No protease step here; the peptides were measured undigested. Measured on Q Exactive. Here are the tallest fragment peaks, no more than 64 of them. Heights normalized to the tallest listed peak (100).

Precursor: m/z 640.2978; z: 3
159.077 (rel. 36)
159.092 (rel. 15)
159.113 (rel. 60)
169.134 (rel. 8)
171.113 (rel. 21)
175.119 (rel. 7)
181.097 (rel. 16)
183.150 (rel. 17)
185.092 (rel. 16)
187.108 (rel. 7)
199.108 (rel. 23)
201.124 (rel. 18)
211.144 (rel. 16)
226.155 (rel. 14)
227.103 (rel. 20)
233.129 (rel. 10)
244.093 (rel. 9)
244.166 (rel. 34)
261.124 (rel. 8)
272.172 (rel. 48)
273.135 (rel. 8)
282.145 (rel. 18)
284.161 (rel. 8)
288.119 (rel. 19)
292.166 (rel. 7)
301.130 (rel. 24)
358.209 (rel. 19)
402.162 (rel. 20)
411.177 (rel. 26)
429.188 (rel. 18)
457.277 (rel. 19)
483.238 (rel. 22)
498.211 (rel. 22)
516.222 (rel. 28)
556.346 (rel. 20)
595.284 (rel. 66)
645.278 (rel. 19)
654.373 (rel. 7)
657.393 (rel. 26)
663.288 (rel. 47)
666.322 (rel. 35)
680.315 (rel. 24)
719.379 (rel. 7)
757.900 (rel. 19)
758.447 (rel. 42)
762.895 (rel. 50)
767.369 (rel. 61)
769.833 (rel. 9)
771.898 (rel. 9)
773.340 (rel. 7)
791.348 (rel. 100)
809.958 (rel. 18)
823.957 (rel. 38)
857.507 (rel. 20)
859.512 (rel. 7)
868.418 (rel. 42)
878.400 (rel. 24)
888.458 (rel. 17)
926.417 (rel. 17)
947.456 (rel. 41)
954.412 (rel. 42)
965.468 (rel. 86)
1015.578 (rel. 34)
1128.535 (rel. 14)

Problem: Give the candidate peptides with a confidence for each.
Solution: HYQSFQYPTTAGTFRD - secure, 99%

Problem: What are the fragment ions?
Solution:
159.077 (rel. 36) internal GT
159.092 (rel. 15) ?
159.113 (rel. 60) ?
169.134 (rel. 8) ?
171.113 (rel. 21) internal PT-CO
175.119 (rel. 7) ?
181.097 (rel. 16) internal PT-H2O
183.150 (rel. 17) ?
185.092 (rel. 16) ?
187.108 (rel. 7) ?
199.108 (rel. 23) internal PT
201.124 (rel. 18) ?
211.144 (rel. 16) ?
226.155 (rel. 14) ?
227.103 (rel. 20) ?
233.129 (rel. 10) ?
244.093 (rel. 9) ?
244.166 (rel. 34) ?
261.124 (rel. 8) y4-NH3++
272.172 (rel. 48) ?
273.135 (rel. 8) a2+
282.145 (rel. 18) ?
284.161 (rel. 8) ?
288.119 (rel. 19) ?
292.166 (rel. 7) ?
301.130 (rel. 24) b2+
358.209 (rel. 19) ?
402.162 (rel. 20) ?
411.177 (rel. 26) b3-H2O+
429.188 (rel. 18) b3+
457.277 (rel. 19) ?
483.238 (rel. 22) y9++
498.211 (rel. 22) b4-H2O+
516.222 (rel. 28) b4+
556.346 (rel. 20) ?
595.284 (rel. 66) y5+
645.278 (rel. 19) b5-H2O+
654.373 (rel. 7) ?
657.393 (rel. 26) ?
663.288 (rel. 47) b5+
666.322 (rel. 35) y6+
680.315 (rel. 24) ?
719.379 (rel. 7) ?
757.900 (rel. 19) ?
758.447 (rel. 42) ?
762.895 (rel. 50) ?
767.369 (rel. 61) y7+
769.833 (rel. 9) ?
771.898 (rel. 9) ?
773.340 (rel. 7) b6-H2O+
791.348 (rel. 100) b6+
809.958 (rel. 18) ?
823.957 (rel. 38) ?
857.507 (rel. 20) ?
859.512 (rel. 7) ?
868.418 (rel. 42) y8+
878.400 (rel. 24) ?
888.458 (rel. 17) ?
926.417 (rel. 17) a7+
947.456 (rel. 41) y9-H2O+
954.412 (rel. 42) b7+
965.468 (rel. 86) y9+
1015.578 (rel. 34) ?
1128.535 (rel. 14) y10+

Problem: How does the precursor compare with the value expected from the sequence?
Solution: The m/z calculates to 640.2955, so the error is +3.6 ppm.

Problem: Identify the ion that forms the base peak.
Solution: m/z 791.348 is assigned as b6+, that is, the first 6 residues (HYQSFQ), charge 1+.

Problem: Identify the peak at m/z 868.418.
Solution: At m/z 868.418: y8+, corresponding to the last 8 residues (TTAGTFRD), charge 1+.